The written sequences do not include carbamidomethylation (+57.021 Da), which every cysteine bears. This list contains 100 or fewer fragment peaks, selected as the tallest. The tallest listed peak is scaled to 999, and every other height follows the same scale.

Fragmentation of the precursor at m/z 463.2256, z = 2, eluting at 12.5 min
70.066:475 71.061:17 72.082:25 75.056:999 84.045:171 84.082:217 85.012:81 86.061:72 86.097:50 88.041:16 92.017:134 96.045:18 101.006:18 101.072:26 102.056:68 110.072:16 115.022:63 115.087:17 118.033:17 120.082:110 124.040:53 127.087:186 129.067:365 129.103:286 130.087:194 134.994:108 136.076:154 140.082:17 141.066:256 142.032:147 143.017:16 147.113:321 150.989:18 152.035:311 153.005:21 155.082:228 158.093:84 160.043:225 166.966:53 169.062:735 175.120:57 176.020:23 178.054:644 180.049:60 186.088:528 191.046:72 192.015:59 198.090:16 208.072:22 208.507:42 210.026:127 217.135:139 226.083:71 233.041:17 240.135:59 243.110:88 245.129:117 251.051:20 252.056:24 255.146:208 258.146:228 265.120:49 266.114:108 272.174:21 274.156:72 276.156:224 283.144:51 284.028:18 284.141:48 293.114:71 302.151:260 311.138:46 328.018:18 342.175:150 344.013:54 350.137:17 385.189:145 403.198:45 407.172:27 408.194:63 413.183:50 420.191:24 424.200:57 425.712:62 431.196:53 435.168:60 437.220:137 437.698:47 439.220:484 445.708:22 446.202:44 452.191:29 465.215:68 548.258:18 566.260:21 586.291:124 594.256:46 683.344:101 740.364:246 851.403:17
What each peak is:
mz,ion
147.113,y1
276.156,y2
439.220,y3
586.291,y4
683.344,y5
342.175,y5(2+)
740.364,y6
186.088,b2
243.110,b3
129.103,y1-H2O
130.087,y1-NH3
258.146,y2-H2O
851.403,y7-NH3
425.712,y7-H2O(2+)
169.062,b2-NH3
226.083,b3-NH3
158.093,a2
283.144,internal QGP
302.151,internal GPF
408.194,internal PFY
465.215,internal GPFY
70.066,immonium P
84.045,immonium E-H2O
84.082,immonium K-NH3
101.072,immonium Q
102.056,immonium E
120.082,immonium F
136.076,immonium Y
Assignment: GQGPFYEK
How sure: 0.99
Mass error: +2.7 ppm
Backbone bonds with an ion: 6 of 7
Neutral mass: 924.437 Da
Termini: one end was not made by the enzyme

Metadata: Cleavage enzyme: trypsin. Fragment spectra were generated by HCD and measured on Q Exactive HF.